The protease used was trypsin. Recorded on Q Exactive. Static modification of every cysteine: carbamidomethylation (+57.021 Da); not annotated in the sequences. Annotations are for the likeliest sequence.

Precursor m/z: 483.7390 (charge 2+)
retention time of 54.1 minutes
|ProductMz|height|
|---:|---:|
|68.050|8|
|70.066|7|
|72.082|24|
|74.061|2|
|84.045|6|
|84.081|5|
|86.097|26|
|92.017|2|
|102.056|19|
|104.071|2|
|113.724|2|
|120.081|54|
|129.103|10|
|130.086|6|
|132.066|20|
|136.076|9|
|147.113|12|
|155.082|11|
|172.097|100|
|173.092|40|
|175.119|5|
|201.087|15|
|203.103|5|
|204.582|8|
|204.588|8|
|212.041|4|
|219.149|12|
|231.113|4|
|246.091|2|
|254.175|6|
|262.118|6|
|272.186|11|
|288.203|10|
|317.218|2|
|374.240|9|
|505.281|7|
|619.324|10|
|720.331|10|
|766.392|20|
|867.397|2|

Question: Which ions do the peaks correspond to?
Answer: y1 147.11; y3 317.22; y4 374.24; y5 505.28; y6 619.32; y7 766.39; b2 201.09; y1-H2O 129.10; y1-NH3 130.09; a2 173.09; internal MGG 246.09; E-H2O immonium 84.05; K-NH3 immonium 84.08; L/I immonium 86.10; E immonium 102.06; F immonium 120.08

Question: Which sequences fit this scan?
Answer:
  AEFNMGGIK | 99%